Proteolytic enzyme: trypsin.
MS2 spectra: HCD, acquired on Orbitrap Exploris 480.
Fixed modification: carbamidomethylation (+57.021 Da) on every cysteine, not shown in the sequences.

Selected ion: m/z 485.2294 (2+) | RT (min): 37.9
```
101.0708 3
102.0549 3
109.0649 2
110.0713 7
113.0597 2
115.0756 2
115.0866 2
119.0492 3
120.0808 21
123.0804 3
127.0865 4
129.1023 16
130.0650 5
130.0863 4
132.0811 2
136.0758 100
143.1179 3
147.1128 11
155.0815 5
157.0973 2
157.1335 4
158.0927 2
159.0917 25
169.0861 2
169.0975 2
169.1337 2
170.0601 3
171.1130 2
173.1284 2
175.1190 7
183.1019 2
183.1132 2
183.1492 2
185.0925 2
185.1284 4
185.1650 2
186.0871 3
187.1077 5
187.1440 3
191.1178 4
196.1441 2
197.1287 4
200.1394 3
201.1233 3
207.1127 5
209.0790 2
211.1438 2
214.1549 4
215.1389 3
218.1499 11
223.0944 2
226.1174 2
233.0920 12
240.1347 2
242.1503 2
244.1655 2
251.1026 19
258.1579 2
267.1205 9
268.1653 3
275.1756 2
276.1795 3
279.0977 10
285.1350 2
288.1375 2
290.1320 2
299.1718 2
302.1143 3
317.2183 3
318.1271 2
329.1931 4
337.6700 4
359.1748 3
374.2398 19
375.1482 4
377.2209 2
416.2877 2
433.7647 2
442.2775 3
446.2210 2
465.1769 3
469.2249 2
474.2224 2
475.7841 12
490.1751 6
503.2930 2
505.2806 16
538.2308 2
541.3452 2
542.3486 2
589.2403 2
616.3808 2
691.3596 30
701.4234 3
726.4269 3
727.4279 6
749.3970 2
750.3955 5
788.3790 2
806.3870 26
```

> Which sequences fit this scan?
YDWMGVAK
Confidence in the match: 99%
Also possible: none

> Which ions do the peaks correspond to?
y1-H2O+ 129.1023, y1-NH3+ 130.0863, Imm-Y 136.0758, int(VA-CO) 143.1179, y1+ 147.1128, int(GV) 157.0973, Imm-W 159.0917, int(VA) 171.1130, y2-H2O+ 200.1394, y2-NH3+ 201.1233, y2+ 218.1499, a2+ 251.1026, b2+ 279.0977, int(MGV) 288.1375, int(WM-CO) 290.1320, int(DW) 302.1143, y3+ 317.2183, int(WM) 318.1271, y6-NH3++ 337.6700, int(MGVA) 359.1748, y4+ 374.2398, int(WMG) 375.1482, b3+ 465.1769, int(DWMG) 490.1751, y5+ 505.2806, y6+ 691.3596, y7-H2O+ 788.3790, y7+ 806.3870

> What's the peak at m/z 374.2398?
m/z 374.2398 corresponds to y4+, i.e. the last 4 residues (GVAK), charge 1+.